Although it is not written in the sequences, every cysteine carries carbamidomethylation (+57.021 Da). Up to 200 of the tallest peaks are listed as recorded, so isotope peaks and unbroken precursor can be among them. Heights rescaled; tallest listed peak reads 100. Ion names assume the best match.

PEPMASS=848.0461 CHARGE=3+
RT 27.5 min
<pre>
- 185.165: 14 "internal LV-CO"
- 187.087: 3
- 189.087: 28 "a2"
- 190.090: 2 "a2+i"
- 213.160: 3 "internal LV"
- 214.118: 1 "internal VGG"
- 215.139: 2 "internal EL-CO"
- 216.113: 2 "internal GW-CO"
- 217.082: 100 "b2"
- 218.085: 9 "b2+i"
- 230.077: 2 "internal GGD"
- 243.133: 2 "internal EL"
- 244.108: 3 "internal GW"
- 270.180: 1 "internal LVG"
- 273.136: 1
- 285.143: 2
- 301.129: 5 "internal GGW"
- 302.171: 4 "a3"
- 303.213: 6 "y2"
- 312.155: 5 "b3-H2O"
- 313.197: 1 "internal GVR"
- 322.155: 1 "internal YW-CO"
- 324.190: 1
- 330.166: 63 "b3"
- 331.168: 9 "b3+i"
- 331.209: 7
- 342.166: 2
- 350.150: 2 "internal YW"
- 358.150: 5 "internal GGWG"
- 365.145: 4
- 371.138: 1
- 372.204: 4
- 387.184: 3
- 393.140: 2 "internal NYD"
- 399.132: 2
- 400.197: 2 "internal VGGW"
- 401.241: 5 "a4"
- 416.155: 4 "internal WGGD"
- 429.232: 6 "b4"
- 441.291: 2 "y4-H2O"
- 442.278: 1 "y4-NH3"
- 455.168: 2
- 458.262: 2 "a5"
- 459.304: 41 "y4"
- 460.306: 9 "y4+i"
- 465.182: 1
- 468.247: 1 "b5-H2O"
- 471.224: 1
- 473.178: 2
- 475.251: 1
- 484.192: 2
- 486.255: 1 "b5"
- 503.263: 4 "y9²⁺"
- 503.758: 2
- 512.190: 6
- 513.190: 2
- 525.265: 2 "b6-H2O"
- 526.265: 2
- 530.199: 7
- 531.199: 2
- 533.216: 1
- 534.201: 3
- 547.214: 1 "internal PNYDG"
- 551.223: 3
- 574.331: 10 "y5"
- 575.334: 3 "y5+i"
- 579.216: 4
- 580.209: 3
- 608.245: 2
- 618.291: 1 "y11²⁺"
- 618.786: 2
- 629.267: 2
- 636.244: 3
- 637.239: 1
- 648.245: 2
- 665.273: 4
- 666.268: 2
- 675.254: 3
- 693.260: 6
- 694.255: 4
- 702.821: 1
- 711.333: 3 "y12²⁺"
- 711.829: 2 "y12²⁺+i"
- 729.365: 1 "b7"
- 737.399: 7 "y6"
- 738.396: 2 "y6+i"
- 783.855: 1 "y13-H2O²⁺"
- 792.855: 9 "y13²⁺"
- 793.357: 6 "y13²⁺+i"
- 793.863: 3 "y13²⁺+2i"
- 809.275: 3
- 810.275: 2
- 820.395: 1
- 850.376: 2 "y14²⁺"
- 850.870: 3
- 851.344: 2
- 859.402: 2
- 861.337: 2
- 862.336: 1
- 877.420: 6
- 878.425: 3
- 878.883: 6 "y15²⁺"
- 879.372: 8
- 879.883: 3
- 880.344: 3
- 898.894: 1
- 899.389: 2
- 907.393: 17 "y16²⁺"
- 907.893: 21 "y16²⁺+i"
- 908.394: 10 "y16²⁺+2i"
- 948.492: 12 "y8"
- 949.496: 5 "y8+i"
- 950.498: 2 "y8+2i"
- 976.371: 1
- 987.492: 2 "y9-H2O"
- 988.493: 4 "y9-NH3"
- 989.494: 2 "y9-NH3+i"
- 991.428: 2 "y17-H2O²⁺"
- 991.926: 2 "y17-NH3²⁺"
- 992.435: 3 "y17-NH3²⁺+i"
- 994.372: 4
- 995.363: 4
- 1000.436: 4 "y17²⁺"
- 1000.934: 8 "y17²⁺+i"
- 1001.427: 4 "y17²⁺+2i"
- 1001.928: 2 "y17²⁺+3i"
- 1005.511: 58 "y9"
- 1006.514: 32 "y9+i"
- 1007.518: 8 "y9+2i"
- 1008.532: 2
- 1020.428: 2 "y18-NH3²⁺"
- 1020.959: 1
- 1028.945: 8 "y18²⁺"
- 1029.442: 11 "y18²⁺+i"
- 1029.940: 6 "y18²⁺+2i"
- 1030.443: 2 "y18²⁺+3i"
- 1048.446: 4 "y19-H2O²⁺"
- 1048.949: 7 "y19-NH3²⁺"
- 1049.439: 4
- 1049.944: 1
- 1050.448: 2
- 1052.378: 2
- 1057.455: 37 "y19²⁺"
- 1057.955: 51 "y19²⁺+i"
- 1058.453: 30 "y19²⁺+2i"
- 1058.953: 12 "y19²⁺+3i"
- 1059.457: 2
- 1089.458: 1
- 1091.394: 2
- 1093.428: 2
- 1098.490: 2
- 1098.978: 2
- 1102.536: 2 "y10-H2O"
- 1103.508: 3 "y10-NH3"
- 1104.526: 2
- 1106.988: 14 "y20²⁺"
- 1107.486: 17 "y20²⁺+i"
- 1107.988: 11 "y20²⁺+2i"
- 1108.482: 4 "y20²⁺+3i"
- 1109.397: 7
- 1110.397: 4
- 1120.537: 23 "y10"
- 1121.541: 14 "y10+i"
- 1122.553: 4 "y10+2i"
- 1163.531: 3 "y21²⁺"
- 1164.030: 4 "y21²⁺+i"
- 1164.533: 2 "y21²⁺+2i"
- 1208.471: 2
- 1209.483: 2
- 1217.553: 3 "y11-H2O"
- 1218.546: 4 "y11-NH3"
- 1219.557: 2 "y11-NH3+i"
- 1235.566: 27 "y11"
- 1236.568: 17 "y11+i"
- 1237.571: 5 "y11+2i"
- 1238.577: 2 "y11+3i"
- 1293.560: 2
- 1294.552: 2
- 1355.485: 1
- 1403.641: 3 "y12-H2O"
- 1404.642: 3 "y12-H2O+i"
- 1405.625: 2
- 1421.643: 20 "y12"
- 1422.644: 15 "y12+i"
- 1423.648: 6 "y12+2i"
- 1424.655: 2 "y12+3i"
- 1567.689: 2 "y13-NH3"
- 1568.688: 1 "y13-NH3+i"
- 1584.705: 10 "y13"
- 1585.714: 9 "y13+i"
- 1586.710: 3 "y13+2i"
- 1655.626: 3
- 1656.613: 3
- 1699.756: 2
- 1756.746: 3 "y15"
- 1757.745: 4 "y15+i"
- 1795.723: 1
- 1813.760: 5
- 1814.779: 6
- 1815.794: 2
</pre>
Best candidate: SELVGGWGGDYWDDGPNYDGVRK [very strong, 99%]
Mods: none | Intensity explained: 82% | Backbone bonds with an ion: 18 of 22 | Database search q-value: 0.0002

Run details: The digest was prepared with trypsin. Setup: Q Exactive, HCD.